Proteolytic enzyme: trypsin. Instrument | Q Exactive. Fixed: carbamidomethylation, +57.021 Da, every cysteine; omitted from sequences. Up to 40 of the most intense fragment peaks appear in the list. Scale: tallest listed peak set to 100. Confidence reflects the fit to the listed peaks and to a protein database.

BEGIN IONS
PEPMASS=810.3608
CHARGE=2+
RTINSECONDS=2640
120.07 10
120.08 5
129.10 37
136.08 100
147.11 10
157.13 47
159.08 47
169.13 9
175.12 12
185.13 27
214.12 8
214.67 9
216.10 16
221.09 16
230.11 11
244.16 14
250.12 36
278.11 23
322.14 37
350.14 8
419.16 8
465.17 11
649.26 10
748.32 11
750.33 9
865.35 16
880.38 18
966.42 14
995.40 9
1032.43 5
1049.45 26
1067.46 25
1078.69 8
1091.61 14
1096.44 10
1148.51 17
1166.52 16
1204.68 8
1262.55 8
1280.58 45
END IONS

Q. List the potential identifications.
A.
#1 ALTDPDHDTTVNYGT: confident, 99%

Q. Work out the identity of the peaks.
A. {"120.07": "y1", "136.08": "Y immonium", "157.13": "a2", "159.08": "y2-H2O", "185.13": "b2", "214.12": "internal VN", "221.09": "internal YG", "250.12": "internal NY-CO", "278.11": "internal NY", "322.14": "y3-H2O", "465.17": "internal DPDH", "750.33": "b7", "966.42": "b9", "1049.45": "b10-H2O", "1067.46": "b10", "1148.51": "b11-H2O", "1262.55": "b12-H2O", "1280.58": "b12"}

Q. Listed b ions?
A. b2, b7, b9, b10 and b12.